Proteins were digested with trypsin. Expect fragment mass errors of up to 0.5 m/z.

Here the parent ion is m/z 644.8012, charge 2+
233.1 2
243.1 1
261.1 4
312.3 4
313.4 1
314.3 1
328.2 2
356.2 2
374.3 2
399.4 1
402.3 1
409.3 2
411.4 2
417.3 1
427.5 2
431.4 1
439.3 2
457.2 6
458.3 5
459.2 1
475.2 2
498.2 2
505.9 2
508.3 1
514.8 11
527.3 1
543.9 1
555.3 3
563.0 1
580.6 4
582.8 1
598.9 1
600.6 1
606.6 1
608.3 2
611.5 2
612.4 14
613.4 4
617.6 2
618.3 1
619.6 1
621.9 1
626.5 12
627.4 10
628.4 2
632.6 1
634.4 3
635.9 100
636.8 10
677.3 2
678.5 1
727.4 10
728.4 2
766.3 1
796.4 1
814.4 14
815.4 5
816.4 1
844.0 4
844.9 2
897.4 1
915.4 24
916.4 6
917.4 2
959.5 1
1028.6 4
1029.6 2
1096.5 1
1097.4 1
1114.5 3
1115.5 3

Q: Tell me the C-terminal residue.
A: Residue: arginine (R).

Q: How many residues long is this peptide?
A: Residue count: 12.

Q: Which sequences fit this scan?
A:
  EMITSDGGSVHR (confidence 99%)

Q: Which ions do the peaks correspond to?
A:
312.3 y2
498.2 y4
555.3 y5
612.4 y6
727.4 y7
814.4 y8
915.4 y9
1028.6 y10
514.8 y10^2+
580.6 y11^2+
261.1 b2
374.3 b3
1114.5 b11
356.2 b3-H2O
457.2 b4-H2O
635.9 precursor-H2O^2+
613.4 y6 isotope
728.4 y7 isotope
815.4 y8 isotope
916.4 y9 isotope
1029.6 y10 isotope
1115.5 b11 isotope

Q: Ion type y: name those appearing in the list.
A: y2, y4, y5, y6, y7, y8, y9, y10 and y11.

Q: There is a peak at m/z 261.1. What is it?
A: The annotation at m/z 261.1 is b2, which stands for the first 2 residues (EM), charge 1+.

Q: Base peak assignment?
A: m/z: 635.9 | Ion: precursor-H2O^2+ | Description: the whole peptide after loss of water